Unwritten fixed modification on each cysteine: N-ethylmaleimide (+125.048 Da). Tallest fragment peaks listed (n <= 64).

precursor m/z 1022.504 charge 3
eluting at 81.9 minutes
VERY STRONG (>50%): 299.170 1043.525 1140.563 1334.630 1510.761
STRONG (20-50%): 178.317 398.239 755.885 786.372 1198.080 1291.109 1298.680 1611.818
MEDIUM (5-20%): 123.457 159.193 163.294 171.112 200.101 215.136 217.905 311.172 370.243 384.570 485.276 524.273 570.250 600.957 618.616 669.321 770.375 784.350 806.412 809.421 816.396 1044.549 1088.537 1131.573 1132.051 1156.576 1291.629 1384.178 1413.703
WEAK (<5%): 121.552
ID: VAQVSWDPETNQVTPDAALPHWVFTEK - 99%
Molecular formula: C140H205N35O43; Cleavages seen: 13 of 26; Precursor neutral mass: 3064.490 Da
Fragment assignments:
b2: 171.112
int. AQ: 200.101
b3: 299.170
a4: 370.243
b4: 398.239
b5: 485.276
y4: 524.273
int. PETNQ: 570.250
int. PETNQV: 669.321
y13 2+: 755.885
b7: 786.372
y14 2+: 806.412
y6: 809.421
y8: 1043.525
y20-H2O 2+: 1131.573
y20-NH3 2+: 1132.051
y20 2+: 1140.563
y21 2+: 1198.080
y22 2+: 1291.109
y11: 1298.680
y23 2+: 1334.630
y24 2+: 1384.178
y12: 1413.703
y13: 1510.761
y14: 1611.818

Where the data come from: Organisms in this study: Yarrowia lipolytica and Rhodotorula toruloides. Sample details: strain: IFO0880; material: cells; method: label-free data-dependent acquisition, Orbitrap Fusion Lumos. Digestion was done with trypsin. Acquired with HCD fragmentation.